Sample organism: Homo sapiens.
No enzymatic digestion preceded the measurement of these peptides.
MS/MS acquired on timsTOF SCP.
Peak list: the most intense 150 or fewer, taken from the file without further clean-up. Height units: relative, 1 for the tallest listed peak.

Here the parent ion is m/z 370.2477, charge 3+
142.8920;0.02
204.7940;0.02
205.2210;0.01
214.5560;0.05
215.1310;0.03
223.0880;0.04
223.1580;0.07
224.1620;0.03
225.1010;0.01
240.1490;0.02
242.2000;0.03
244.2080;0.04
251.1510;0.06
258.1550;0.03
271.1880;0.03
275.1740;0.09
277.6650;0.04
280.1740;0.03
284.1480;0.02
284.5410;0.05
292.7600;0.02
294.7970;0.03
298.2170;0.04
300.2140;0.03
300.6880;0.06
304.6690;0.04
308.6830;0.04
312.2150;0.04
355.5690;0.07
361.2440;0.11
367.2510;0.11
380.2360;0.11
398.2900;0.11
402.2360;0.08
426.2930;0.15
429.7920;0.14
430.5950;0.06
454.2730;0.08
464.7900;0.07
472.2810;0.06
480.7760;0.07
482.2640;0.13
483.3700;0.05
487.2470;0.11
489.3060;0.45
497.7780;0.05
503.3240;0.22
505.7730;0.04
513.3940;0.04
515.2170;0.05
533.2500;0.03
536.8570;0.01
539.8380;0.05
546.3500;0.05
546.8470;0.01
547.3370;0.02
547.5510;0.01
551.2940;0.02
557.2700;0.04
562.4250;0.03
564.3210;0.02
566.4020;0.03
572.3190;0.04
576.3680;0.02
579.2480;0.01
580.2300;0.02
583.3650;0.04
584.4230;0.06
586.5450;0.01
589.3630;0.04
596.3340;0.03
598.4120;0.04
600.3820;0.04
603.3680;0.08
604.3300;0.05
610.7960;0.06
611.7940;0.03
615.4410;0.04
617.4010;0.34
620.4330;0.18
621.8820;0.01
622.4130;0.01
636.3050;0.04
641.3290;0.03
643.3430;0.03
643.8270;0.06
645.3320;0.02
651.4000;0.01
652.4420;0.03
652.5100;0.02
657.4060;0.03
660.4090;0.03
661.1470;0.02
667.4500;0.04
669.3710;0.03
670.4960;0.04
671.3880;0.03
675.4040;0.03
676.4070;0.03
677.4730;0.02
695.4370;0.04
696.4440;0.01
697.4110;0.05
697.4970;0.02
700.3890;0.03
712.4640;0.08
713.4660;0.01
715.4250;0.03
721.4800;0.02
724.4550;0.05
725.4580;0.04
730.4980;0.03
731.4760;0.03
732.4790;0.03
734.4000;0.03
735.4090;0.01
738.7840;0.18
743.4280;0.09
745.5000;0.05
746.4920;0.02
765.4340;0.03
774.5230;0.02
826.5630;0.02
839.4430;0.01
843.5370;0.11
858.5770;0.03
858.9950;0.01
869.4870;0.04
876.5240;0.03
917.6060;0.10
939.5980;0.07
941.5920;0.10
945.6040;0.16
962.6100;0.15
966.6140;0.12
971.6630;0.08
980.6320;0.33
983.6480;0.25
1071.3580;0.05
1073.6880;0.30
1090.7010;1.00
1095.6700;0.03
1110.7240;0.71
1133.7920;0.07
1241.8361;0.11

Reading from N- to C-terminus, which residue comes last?
Lysine (K).

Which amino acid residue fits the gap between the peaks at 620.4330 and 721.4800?
The residue matching the gap of 101.0470 is threonine (T), residue mass 101.0477.

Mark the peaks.
y2 +QK 275.1740 | y4 +TL 489.3060 | y5 +K 617.4010 | y6 +K 745.5000 | y7 +L 858.5770 | y7^2 429.7920 | y8 +L 971.6630 | b2 +HL 251.1510 | b5 +LKK 620.4330 | b6 +T 721.4800 | b6^2 361.2440 | b8 +LQ 962.6100 | y2-17 258.1550 | y4-17 472.2810 | y5-17 600.3820 | y5-17^2 300.6880 | b8-17 945.6040 | a2 223.1580 | internal LLKK 483.3700 | a2 13C 224.1620 | y6 13C 746.4920

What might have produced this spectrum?
HLLKKTLQK
Estimated probability: 0.98